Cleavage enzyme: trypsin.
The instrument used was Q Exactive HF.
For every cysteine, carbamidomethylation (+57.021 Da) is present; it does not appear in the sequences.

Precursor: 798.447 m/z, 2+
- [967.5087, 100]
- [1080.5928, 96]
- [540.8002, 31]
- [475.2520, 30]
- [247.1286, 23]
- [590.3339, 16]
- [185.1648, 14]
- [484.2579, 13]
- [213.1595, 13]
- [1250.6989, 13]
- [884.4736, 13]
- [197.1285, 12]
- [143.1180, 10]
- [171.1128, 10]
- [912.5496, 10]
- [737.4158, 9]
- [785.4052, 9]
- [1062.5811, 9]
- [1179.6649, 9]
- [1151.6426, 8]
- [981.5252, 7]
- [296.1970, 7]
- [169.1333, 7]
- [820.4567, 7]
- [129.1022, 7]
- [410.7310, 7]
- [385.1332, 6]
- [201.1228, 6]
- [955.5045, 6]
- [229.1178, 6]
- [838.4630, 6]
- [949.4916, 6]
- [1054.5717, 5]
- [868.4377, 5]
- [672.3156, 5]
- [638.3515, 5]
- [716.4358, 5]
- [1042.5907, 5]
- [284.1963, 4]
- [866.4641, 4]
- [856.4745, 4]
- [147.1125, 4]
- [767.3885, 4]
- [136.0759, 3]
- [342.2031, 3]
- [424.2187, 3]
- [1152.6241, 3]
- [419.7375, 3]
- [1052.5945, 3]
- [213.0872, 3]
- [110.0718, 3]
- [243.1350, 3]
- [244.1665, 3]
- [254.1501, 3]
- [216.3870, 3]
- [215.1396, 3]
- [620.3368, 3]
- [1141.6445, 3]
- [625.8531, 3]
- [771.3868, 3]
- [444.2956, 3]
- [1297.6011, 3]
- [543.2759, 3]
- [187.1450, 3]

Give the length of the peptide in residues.
16 amino acid residues.

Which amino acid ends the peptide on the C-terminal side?
D (aspartate).

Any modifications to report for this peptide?
No, none.

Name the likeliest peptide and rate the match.
VPVPTGSVTELVAVLD
Assignment confidence: confident
Next best: none close

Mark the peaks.
y2 +LD at 247.13; b2 +VP at 197.13; b3 +V at 296.20; b7 at 638.35; b8 +V at 737.42; b9 +T at 838.46; b10 +E at 967.51; b11 +L at 1080.59; b12 +V at 1179.66; b13 +A at 1250.70; y2-H2O at 229.12; b7-H2O at 620.34; b9-H2O at 820.46; b10-H2O at 949.49; b11-H2O at 1062.58; a2 at 169.13; a11 at 1052.59; internal VA-CO at 143.12; internal VA at 171.11; internal LV-CO at 185.16; internal VT at 201.12; internal LV at 213.16; internal EL-CO at 215.14; internal EL at 243.14; internal LVA at 284.20; internal ELV at 342.20; internal PTGSVT at 543.28

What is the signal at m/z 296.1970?
m/z 296.1970 = b3; the first 3 residues (VPV), charge 1+.

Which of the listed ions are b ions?
b2, b3, b7, b8, b9, b10, b11, b12 and b13.